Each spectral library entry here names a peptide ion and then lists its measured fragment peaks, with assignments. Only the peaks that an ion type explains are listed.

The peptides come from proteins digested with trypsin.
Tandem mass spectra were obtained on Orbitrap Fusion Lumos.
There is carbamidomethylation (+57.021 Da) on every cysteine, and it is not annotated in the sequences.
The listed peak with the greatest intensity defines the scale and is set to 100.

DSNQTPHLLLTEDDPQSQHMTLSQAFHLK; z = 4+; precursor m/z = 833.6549
110.071 [14%] H immonium | 175.071 [14%] a(2) | 203.066 [7%] b(2) | 203.101 [3%] internal-TE-CO | 226.119 [5%] internal-PQ | 231.097 [4%] internal-TE | 235.118 [11%] internal-PH | 243.109 [4%] internal-NQ
251.149 [9%] internal-HL | 260.197 [4%] y(2) | 348.202 [4%] internal-PHL | 397.255 [9%] y(3) | 461.286 [4%] internal-PHLL | 544.324 [6%] y(4) | 574.369 [4%] internal-PHLLL | 615.364 [4%] y(5)
764.393 [5%] y(13)²⁺ | 780.324 [4%] b(7) | 830.454 [12%] y(7) | 893.410 [10%] b(8) | 943.539 [6%] y(8) | 989.467 [5%] b(9)-NH3 | 1006.497 [6%] b(9) | 1044.583 [15%] y(9)
1047.493 [3%] y(18)-H2O²⁺ | 1098.009 [4%] y(19)-H2O²⁺ | 1119.582 [3%] b(10) | 1163.569 [4%] y(20)²⁺ | 1175.626 [13%] y(10) | 1312.690 [6%] y(11) | 1527.764 [4%] y(13) | 1528.766 [6%] y(13) iso1
1735.859 [9%] y(15)-NH3 | 1752.882 [100%] y(15) | 1867.911 [11%] y(16) | 1982.939 [17%] y(17) | 2111.975 [12%] y(18) | 2213.019 [24%] y(19) | 2308.096 [5%] y(20)-H2O | 2552.263 [4%] y(22)
2689.339 [6%] y(23) | 2786.378 [8%] y(24)
Confidence in the match: confident

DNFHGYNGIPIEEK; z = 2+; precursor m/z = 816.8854
110.071 [43%] H immonium | 120.081 [28%] F immonium | 129.102 [31%] y(1)-H2O | 130.086 [15%] y(1)-NH3 | 136.076 [62%] Y immonium | 147.113 [27%] y(1) | 172.072 [11%] internal-NG | 183.149 [20%] internal-IP-CO
211.144 [17%] internal-IP | 230.077 [19%] b(2) | 258.144 [25%] y(2)-H2O | 276.155 [14%] y(2) | 278.114 [48%] internal-YN | 335.134 [85%] internal-GYN | 340.186 [28%] internal-PIE | 387.189 [46%] y(3)-H2O
405.201 [30%] y(3) | 486.211 [19%] a(4) | 514.204 [18%] b(4) | 571.226 [20%] b(5) | 597.327 [6%] y(5)-H2O | 615.334 [100%] y(5) | 628.818 [8%] y(11)²⁺ | 734.289 [14%] b(6)
848.335 [10%] b(7) | 905.348 [60%] b(8) | 990.441 [26%] a(9) | 1001.412 [7%] b(9)-NH3 | 1018.437 [50%] b(9) | 1119.566 [15%] y(10) | 1632.758 [12%] precursor
Confidence in the match: confident

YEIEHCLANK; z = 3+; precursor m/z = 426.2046
102.055 [4%] E immonium | 110.071 [12%] H immonium | 129.102 [21%] y(1)-H2O | 130.086 [7%] y(1)-NH3 | 136.076 [100%] Y immonium | 147.113 [8%] y(1) | 215.139 [15%] internal-EI-CO | 243.132 [3%] internal-EI
244.128 [4%] y(2)-NH3 | 246.126 [3%] internal-CL-CO | 249.097 [3%] internal-EH-H2O | 261.155 [8%] y(2) | 265.118 [18%] a(2) | 267.108 [5%] internal-EH | 274.122 [3%] internal-CL | 293.112 [7%] b(2)
298.097 [6%] internal-HC | 332.192 [7%] y(3) | 345.157 [3%] internal-CLA | 380.191 [3%] internal-IEH | 411.181 [2%] internal-HCL | 445.277 [6%] y(4) | 482.216 [4%] internal-HCLA | 540.223 [4%] internal-IEHC
588.282 [2%] y(5)-NH3 | 605.306 [13%] y(5) | 725.333 [2%] y(6)-NH3 | 742.365 [25%] y(6) | 853.394 [15%] y(7)-H2O | 871.408 [11%] y(7) | 984.494 [4%] y(8) | 1095.521 [7%] y(9)-H2O
1113.531 [3%] y(9)
Confidence in the match: confident

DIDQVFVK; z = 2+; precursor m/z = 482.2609
120.080 [3%] F immonium | 129.102 [3%] y(1)-H2O | 130.086 [3%] y(1)-NH3 | 147.113 [9%] y(1) | 201.123 [100%] a(2) | 219.150 [2%] internal-VF-CO | 228.134 [1%] internal-QV | 228.171 [1%] y(2)-H2O
229.118 [8%] b(2) | 244.092 [17%] internal-DQ | 246.181 [7%] y(2) | 247.144 [4%] internal-VF | 326.134 [2%] b(3)-H2O | 343.160 [23%] internal-DQV | 375.203 [1%] internal-QVF | 393.249 [16%] y(3)
472.204 [2%] b(4) | 490.228 [12%] internal-DQVF | 492.317 [7%] y(4) | 571.270 [2%] b(5) | 603.351 [5%] y(5)-NH3 | 620.376 [7%] y(5) | 717.394 [1%] y(6)-H2O | 718.376 [3%] y(6)-NH3
735.402 [46%] y(6)
Confidence in the match: confident

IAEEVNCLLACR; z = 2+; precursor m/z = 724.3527
102.055 [4%] E immonium | 157.133 [23%] a(2) | 173.092 [5%] internal-AE-CO | 175.119 [11%] y(1) | 185.128 [34%] b(2) | 201.087 [14%] internal-AE | 214.119 [2%] internal-VN | 231.097 [4%] internal-EE-CO
241.082 [5%] internal-EE-H2O | 246.126 [2%] internal-CL-CO | 259.092 [16%] internal-EE | 274.121 [2%] internal-CL | 275.081 [4%] internal-NC | 296.157 [2%] b(3)-H2O | 314.170 [17%] b(3) | 318.123 [4%] y(2)-NH3
330.129 [17%] internal-AEE | 335.149 [14%] y(2) | 340.149 [3%] internal-EEV-H2O | 358.162 [5%] internal-EEV | 374.147 [2%] internal-VNC | 388.164 [5%] internal-NCL | 406.186 [37%] y(3) | 415.219 [3%] a(4)
429.197 [7%] internal-AEEV | 443.213 [12%] b(4) | 501.247 [5%] internal-NCLL | 514.287 [3%] a(5) | 519.270 [29%] y(4) | 542.283 [2%] b(5) | 632.354 [22%] y(5) | 792.384 [35%] y(6)
889.400 [8%] y(7)-NH3 | 906.426 [100%] y(7) | 988.473 [3%] y(8)-NH3 | 1005.496 [52%] y(8) | 1116.526 [3%] y(9)-H2O | 1117.510 [4%] y(9)-NH3 | 1134.537 [36%] y(9) | 1245.563 [6%] y(10)-H2O
1263.580 [20%] y(10) | 1316.607 [3%] y(11)-H2O | 1334.617 [19%] y(11)
Confidence in the match: confident

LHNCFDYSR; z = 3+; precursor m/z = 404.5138
110.071 [35%] H immonium | 112.086 [6%] R-NH3 immonium | 120.081 [100%] F immonium | 133.042 [8%] C(cam) immonium | 136.076 [36%] Y immonium | 158.092 [22%] y(1)-NH3 | 175.118 [62%] y(1) | 245.123 [7%] y(2)-NH3
251.149 [39%] b(2) | 262.150 [20%] y(2) | 348.165 [16%] b(3)-NH3 | 365.192 [21%] b(3) | 425.214 [53%] y(3) | 522.230 [18%] y(4)-H2O | 525.223 [16%] b(4) | 540.244 [31%] y(4)
Confidence in the match: confident